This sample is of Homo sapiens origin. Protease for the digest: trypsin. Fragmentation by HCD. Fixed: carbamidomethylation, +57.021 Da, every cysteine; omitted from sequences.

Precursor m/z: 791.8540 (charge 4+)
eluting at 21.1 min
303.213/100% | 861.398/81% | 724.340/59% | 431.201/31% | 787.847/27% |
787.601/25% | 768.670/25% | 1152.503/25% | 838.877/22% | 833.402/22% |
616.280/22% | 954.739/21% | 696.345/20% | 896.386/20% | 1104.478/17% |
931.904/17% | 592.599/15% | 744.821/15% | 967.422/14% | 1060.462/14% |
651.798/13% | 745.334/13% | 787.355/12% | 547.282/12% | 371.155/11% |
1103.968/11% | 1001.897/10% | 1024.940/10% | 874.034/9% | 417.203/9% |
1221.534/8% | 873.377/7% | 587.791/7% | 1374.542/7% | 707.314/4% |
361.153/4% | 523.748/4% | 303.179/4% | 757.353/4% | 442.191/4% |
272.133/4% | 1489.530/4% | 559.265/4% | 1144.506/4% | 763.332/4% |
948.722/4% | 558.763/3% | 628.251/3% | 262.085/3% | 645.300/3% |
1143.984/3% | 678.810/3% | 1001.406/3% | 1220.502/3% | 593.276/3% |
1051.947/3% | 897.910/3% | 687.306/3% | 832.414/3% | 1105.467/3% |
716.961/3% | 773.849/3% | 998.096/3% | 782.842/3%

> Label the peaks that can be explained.
303.213 y2 +KR
547.282 y4 +ED
832.414 y7 +VAD
587.791 y10²⁺ +RGE
645.300 y11²⁺ +D
838.877 y15²⁺
896.386 y16²⁺ +N[+0.9840]
931.904 y17²⁺ +A
967.422 y18²⁺ +A
1024.940 y19²⁺ +D
1060.462 y20²⁺ +A
707.314 y20³⁺
1103.968 y21²⁺ +S
1152.503 y22²⁺ +P
768.670 y22³⁺
272.133 b2 +RD
724.340 b6
861.398 b7 +H
431.201 b7²⁺
558.763 b10²⁺ +PSA
616.280 b11²⁺ +D
651.798 b12²⁺ +A
687.306 b13²⁺ +A
744.821 b14²⁺ +N[+0.9840]
873.377 b25³⁺
954.739 b27³⁺ +ED
1051.947 y20-NH3²⁺
1143.984 y22-NH3²⁺
678.810 b13-NH3²⁺
696.345 a6
833.402 a7
787.355 precursor-H2O⁴⁺
787.601 precursor-NH3⁴⁺
371.155 internal-PSAD
442.191 internal-PSADA
559.265 b10²⁺+i
787.847 precursor-NH3⁴⁺+i
1104.478 y21²⁺+i

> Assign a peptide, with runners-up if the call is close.
RDFYAAHPSADAAN[+0.9840]GSNEDRGEVADEDKR
How sure: secure, 99%

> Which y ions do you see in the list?
y2, y4, y7, y10, y11, y15, y16, y17, y18, y19, y20, y21 and y22.

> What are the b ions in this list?
b2, b6, b7, b10, b11, b12, b13, b14, b25 and b27.

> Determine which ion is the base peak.
mz=303.213; ion=y2; description=the last 2 residues (KR), charge 1+

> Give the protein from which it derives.
Polycomb complex protein BMI-1 (BMI1, P35226), residues 95 to 123.